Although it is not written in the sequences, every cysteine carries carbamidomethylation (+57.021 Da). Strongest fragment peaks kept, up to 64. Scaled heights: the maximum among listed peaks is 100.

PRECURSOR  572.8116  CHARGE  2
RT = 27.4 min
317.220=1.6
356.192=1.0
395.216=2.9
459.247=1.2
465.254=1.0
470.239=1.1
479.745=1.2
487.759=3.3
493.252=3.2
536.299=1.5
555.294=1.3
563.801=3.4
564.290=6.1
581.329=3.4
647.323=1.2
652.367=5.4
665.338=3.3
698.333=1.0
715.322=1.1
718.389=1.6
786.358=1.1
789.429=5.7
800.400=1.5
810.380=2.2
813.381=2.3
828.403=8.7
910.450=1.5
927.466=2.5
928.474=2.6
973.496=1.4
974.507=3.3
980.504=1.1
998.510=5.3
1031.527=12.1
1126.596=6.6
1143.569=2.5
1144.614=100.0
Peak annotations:
317.22,y3
581.33,y5
652.37,y6
789.43,y7
395.22,y7^2+
459.25,y8^2+
974.51,y9
487.76,y9^2+
1031.53,y10
356.19,b4
493.25,b5
564.29,b6
665.34,b7
828.40,b8
927.47,b9
998.51,b10
647.32,b7-H2O
810.38,b8-H2O
910.45,b9-NH3
980.50,b10-H2O
563.80,p-H2O^2+
1144.61,p
928.47,b9 isotope
Sequence: LGGQHATYVAK (high)
Mods: none
Monoisotopic mass: 1143.6037 Da
Share of listed intensity explained: 88%
Cleavages seen: 10 of 10
Residues whose order the peaks leave open: none

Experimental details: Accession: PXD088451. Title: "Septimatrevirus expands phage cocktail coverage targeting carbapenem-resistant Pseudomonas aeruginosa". Cleaved with trypsin. The experiment used timsTOF HT as its mass spectrometer.